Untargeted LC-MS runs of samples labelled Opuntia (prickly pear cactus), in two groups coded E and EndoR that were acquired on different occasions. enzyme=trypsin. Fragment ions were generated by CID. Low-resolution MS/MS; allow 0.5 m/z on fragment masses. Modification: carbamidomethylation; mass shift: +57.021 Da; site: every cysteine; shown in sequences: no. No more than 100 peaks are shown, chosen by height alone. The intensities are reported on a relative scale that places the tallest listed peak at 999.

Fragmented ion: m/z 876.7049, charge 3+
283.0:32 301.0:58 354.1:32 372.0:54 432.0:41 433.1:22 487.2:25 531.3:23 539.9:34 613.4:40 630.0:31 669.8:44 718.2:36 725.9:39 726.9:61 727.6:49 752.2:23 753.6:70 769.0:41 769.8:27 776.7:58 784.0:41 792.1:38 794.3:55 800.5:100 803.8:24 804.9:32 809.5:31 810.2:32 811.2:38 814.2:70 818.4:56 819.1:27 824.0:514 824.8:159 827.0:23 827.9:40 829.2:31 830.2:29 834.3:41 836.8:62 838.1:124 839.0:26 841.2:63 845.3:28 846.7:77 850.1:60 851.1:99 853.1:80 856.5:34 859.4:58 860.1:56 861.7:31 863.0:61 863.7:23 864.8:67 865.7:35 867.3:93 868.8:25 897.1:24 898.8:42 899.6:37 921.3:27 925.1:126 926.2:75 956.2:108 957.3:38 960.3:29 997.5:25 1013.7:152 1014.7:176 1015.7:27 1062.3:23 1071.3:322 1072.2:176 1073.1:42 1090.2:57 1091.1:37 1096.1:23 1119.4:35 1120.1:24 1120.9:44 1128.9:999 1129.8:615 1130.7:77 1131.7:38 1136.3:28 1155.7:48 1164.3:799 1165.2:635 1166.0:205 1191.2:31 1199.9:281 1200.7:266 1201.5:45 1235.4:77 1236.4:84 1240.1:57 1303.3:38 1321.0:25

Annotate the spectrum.
956.2 [y(16)^2+] | 1013.7 [y(17)^2+ +D] | 1071.3 [y(18)^2+ +D] | 1128.9 [y(19)^2+ +D] | 1164.3 [y(20)^2+ +A] | 1199.9 [y(21)^2+ +A] | 800.5 [y(21)^3+] | 824.0 [y(22)^3+ +A] | 853.1 [y(23)^3+ +S] | 301.0 [b(4)] | 487.2 [b(6) +AD] | 1062.3 [b(11)]

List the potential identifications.
1) ASAAADDDDDDIDLFGEETEEEKK | 99%